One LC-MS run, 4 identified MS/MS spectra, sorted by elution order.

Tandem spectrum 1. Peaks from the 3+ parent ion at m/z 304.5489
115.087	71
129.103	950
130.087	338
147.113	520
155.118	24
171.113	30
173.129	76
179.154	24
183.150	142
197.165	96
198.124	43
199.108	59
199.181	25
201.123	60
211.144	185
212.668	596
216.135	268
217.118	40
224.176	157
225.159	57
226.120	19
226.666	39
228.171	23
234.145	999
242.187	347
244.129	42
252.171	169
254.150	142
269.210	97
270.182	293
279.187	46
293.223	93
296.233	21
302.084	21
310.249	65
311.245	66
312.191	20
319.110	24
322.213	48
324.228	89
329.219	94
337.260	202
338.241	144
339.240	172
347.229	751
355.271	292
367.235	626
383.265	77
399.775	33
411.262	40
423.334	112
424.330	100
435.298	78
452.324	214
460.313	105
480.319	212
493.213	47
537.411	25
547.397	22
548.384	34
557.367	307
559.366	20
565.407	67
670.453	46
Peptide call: IKLPLLSK
Confidence: very strong
Theoretical neutral mass: 910.6215 Da; Explained intensity: 72%; Bond coverage: 7 of 7; From protein: Creatine kinase U-type, mitochondrial (CKMT1A, P12532); Position in protein: 330-337; Observed mass: 910.625 Da
Assigned peaks: {"y1-H2O": 129.103, "y1-NH3": 130.087, "y1": 147.113, "LS-CO internal": 173.129, "LP-CO internal": 183.150, "LS internal": 201.123, "LP internal": 211.144, "y2-H2O": 216.135, "y2-NH3": 217.118, "b2-H2O": 224.176, "b2-NH3": 225.159, "b4++": 226.666, "y2": 234.145, "b2": 242.187, "y5-H2O++": 270.182, "y5++": 279.187, "LPL internal": 324.228, "y3-H2O": 329.219, "b3-H2O": 337.260, "b3-NH3": 338.241, "KLP internal": 339.240, "y3": 347.229, "b3": 355.271, "b7++": 383.265, "y7++": 399.775, "PLLS internal": 411.262, "a4": 424.330, "b4-NH3": 435.298, "b4": 452.324, "y4": 460.313, "a5": 537.411, "b5-H2O": 547.397, "b5-NH3": 548.384, "y5": 557.367, "b5": 565.407, "y6": 670.453}

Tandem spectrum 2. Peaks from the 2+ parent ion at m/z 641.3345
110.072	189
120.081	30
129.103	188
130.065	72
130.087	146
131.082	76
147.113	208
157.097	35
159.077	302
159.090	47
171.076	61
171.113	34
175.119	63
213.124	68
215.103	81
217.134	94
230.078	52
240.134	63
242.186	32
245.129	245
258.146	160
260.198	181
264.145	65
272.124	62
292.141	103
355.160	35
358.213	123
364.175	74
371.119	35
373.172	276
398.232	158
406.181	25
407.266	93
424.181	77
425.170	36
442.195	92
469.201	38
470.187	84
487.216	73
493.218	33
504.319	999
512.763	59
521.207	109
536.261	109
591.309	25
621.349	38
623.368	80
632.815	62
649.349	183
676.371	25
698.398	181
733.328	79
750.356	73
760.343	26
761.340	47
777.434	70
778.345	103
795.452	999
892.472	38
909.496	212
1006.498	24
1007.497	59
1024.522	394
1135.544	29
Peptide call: TGVDNPGHPFIK
Confidence: very strong
Theoretical neutral mass: 1280.6513 Da; Explained intensity: 84%; Bond coverage: 9 of 11; Observed mass: 1280.654 Da
Assigned peaks: {"imm H": 110.072, "imm F": 120.081, "y1-H2O": 129.103, "y1-NH3": 130.087, "a2": 131.082, "y1": 147.113, "GV internal": 157.097, "b2": 159.077, "VD internal": 215.103, "PF-CO internal": 217.134, "DN internal": 230.078, "b3-H2O": 240.134, "y2-H2O": 242.186, "PF internal": 245.129, "b3": 258.146, "y2": 260.198, "GVD internal": 272.124, "PGH internal": 292.141, "b4-H2O": 355.160, "PFI internal": 358.213, "b4": 373.172, "y7++": 398.232, "NPGH internal": 406.181, "y3": 407.266, "b5-H2O": 469.201, "b5-NH3": 470.187, "b5": 487.216, "y4": 504.319, "y9++": 512.763, "PGHPF internal": 536.261, "prec-NH3++": 632.815, "PGHPFI internal": 649.349, "y6": 698.398, "a8": 750.356, "b8-H2O": 760.343, "b8": 778.345, "y7": 795.452, "y8-NH3": 892.472, "y8": 909.496, "y9-NH3": 1007.497, "y9": 1024.522}

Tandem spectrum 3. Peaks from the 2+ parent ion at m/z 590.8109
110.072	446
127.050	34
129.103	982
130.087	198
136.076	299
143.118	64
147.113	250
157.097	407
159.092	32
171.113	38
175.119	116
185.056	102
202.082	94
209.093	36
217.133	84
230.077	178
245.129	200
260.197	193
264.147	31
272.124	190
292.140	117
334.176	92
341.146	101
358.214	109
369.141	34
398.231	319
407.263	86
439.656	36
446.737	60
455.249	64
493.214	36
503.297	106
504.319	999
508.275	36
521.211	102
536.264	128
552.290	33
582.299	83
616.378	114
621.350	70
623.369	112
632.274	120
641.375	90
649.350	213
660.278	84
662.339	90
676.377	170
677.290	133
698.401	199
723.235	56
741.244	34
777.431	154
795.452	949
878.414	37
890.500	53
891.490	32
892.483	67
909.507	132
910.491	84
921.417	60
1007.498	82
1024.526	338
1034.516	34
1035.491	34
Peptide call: GVDNPGHPFIK
Confidence: very strong
Theoretical neutral mass: 1179.6037 Da; Explained intensity: 76%; Bond coverage: 9 of 10; Observed mass: 1179.607 Da
Assigned peaks: {"imm H": 110.072, "a2": 129.103, "y1-NH3": 130.087, "y1": 147.113, "b2": 157.097, "DN-CO internal": 202.082, "PF-CO internal": 217.133, "DN internal": 230.077, "PF internal": 245.129, "y2": 260.197, "b3": 272.124, "PGH internal": 292.140, "PFI internal": 358.214, "b4-NH3": 369.141, "y7++": 398.231, "y3": 407.263, "y8-NH3++": 446.737, "y8++": 455.249, "y4": 504.319, "PGHPF internal": 536.264, "prec-NH3++": 582.299, "y5": 641.375, "PGHPFI internal": 649.350, "b7-NH3": 660.278, "b7": 677.290, "y6": 698.401, "y7": 795.452, "y8-NH3": 892.483, "y8": 909.507, "b9": 921.417, "y9-NH3": 1007.498, "y9": 1024.526, "b10": 1034.516}

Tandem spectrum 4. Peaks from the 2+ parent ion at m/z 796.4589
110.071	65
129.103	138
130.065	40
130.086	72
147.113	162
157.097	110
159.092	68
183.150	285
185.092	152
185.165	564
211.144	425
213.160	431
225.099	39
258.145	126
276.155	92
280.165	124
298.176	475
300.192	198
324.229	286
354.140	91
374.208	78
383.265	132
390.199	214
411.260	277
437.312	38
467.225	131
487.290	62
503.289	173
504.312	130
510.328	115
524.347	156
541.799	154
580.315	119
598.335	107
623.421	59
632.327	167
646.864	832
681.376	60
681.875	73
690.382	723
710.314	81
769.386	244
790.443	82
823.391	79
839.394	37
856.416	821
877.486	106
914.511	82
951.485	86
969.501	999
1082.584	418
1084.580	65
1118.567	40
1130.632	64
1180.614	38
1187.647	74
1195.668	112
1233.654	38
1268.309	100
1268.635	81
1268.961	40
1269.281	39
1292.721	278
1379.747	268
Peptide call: LVSPLIISHEINQ(deam)K
Confidence: very strong
Theoretical neutral mass: 1590.8981 Da; Explained intensity: 84%; Bond coverage: 11 of 13; From protein: G protein-activated inward rectifier potassium channel 4 (KCNJ5, P48544); Position in protein: 270-283; Observed mass: 1590.903 Da
Assigned peaks: {"imm H": 110.071, "y1-H2O": 129.103, "y1-NH3": 130.086, "y1": 147.113, "SP-CO internal": 157.097, "PL-CO internal": 183.150, "SP internal": 185.092, "a2": 185.165, "PL internal": 211.144, "b2": 213.160, "SH internal": 225.099, "y2-H2O": 258.145, "y2": 276.155, "SPL-H2O internal": 280.165, "SPL internal": 298.176, "b3": 300.192, "PLI internal": 324.229, "SHE internal": 354.140, "y3": 390.199, "SPLI internal": 411.260, "PLII internal": 437.312, "ISHE internal": 467.225, "b5": 510.328, "PLIIS internal": 524.347, "y9++": 541.799, "y10++": 598.335, "y5": 632.327, "y11++": 646.864, "y12-H2O++": 681.376, "y12-H2O++ isotope": 681.875, "y12++": 690.382, "y6": 769.386, "y7-NH3": 839.394, "y7": 856.416, "y8-H2O": 951.485, "y8": 969.501, "y9": 1082.584, "y10": 1195.668, "y11": 1292.721, "y12": 1379.747}

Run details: organism=Homo sapiens. Fragmentation technique: HCD.